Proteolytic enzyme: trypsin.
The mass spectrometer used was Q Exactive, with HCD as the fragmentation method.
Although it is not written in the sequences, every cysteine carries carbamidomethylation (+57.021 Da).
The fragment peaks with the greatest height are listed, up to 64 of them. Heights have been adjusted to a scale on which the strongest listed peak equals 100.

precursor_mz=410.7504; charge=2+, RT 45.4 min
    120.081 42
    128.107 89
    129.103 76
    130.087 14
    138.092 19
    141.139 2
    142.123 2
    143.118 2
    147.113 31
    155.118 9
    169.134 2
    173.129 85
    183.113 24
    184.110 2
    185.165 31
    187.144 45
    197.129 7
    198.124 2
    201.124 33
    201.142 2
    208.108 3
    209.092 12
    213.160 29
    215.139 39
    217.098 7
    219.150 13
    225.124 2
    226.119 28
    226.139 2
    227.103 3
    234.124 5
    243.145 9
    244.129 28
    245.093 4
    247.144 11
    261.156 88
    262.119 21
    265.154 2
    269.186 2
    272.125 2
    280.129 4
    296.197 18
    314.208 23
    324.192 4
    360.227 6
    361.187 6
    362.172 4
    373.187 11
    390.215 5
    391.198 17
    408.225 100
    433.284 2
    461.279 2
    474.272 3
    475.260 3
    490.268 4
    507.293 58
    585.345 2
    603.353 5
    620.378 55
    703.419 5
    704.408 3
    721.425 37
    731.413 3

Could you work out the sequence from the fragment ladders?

A precursor at m/z 410.7504 with charge 2+ means a neutral mass of 819.486 Da.

Series: y; read from: C-terminus; start: water plus a proton (19.018):
y1 147.113: +128.095 = K
y2 261.156: +114.043 = N
y3 408.225: +147.069 = F
y4 507.293: +99.068 = V
y5 620.378: +113.085 = L/I
y6 721.425: +101.047 = T
Step from the last y ion to MH+: 99.07 = V

b ions, from the N-terminus, starting at a proton (1.007):
b2 201.124: +200.117 = a gap that fits L/I + S, or T + V (order open)
b3 314.208: +113.084 = L/I

With a calculated mass of 819.485 Da, VTLVFNK is the matched peptide. These steps cannot tell L from I.

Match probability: 0.99
Ions assigned: 147.113 [y1 +K], 261.156 [y2 +N], 408.225 [y3 +F], 507.293 [y4 +V], 620.378 [y5 +L], 721.425 [y6 +T], 201.124 [b2 +VT], 314.208 [b3 +L], 129.103 [y1-H2O], 130.087 [y1-NH3], 243.145 [y2-H2O], 244.129 [y2-NH3], 390.215 [y3-H2O], 391.198 [y3-NH3], 490.268 [y4-NH3], 603.353 [y5-NH3], 703.419 [y6-H2O], 183.113 [b2-H2O], 296.197 [b3-H2O], 173.129 [a2], 185.165 [internal LV-CO], 187.144 [internal TL-CO], 197.129 [internal TL-H2O], 213.160 [internal LV], 215.139 [internal TL], 219.150 [internal VF-CO], 234.124 [internal FN-CO], 247.144 [internal VF], 262.119 [internal FN], 360.227 [internal LVF], 361.187 [internal VFN], 461.279 [internal TLVF], 474.272 [internal LVFN], 120.081 [immonium F]